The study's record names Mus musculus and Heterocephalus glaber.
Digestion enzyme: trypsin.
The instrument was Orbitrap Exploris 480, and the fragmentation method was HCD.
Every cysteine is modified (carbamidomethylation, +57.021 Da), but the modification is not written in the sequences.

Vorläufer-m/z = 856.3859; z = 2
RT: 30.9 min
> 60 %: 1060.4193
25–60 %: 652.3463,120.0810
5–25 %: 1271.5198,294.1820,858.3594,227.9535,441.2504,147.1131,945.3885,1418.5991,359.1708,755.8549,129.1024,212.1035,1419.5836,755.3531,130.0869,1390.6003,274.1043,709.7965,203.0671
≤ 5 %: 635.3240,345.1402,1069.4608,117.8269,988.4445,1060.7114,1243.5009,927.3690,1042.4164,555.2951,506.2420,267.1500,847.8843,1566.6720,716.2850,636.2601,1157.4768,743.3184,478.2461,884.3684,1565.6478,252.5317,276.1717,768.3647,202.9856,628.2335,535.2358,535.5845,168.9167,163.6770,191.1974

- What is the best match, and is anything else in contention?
  SDAAAEREDDPNFFK (0.99)

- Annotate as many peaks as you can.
  120.0810  immonium F
129.1024  y1-H2O
130.0869  y1-NH3
147.1131  y1
203.0671  b2
212.1035  internal PN
274.1043  b3
276.1717  y2-H2O
294.1820  y2
345.1402  b4
359.1708  internal PNF
441.2504  y3
506.2420  internal PNFF
555.2951  y4
635.3240  y5-NH3
636.2601  b12²⁺
652.3463  y5
709.7965  b13²⁺
755.3531  y13²⁺
755.8549  y13²⁺+i
945.3885  b9
1042.4164  b10-H2O
1060.4193  b10
1157.4768  b11
1271.5198  b12
1418.5991  b13
1565.6478  b14

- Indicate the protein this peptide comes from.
  Glutamate dehydrogenase 1, mitochondrial (GLUD1, A0A0P6J7T9, Heterocephalus glaber), residues 50 to 64 (other genes whose proteins hold it: 1).

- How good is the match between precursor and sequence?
  From the calculated m/z, 856.3815, an error of +5.1 ppm follows.

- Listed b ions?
  b2, b3, b4, b9, b10, b11, b12, b13 and b14.

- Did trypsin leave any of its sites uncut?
  n = 1; after R7.